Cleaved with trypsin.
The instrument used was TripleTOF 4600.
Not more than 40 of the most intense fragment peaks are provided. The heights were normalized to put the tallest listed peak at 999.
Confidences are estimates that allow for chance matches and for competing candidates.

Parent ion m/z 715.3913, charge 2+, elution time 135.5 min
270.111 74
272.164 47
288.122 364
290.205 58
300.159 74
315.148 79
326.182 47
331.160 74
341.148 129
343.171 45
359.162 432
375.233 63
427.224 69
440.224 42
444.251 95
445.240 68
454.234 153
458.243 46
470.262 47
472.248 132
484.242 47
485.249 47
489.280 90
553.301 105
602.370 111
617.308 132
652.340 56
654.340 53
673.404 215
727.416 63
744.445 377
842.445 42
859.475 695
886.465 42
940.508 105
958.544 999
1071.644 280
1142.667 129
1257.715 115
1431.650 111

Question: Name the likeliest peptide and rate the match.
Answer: TADAIVDAALNSLR, probability 99%

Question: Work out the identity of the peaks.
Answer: 375.23 (y3 +SLR), 489.28 (y4 +N), 602.37 (y5 +L), 673.40 (y6 +A), 744.45 (y7 +A), 859.48 (y8 +D), 958.54 (y9 +V), 1071.64 (y10 +I), 1142.67 (y11 +A), 1257.72 (y12 +D), 288.12 (b3 +TAD), 359.16 (b4 +A), 472.25 (b5 +I), 727.42 (y7-NH3), 842.45 (y8-NH3), 270.11 (b3-H2O), 341.15 (b4-H2O), 454.23 (b5-H2O), 553.30 (b6-H2O), 444.25 (a5), 300.16 (int(DAI))

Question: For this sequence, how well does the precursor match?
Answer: The error is +7.5 ppm, given a calculated m/z of 715.3859.

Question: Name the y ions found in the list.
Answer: y3, y4, y5, y6, y7, y8, y9, y10, y11 and y12.

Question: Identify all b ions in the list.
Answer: b3, b4 and b5.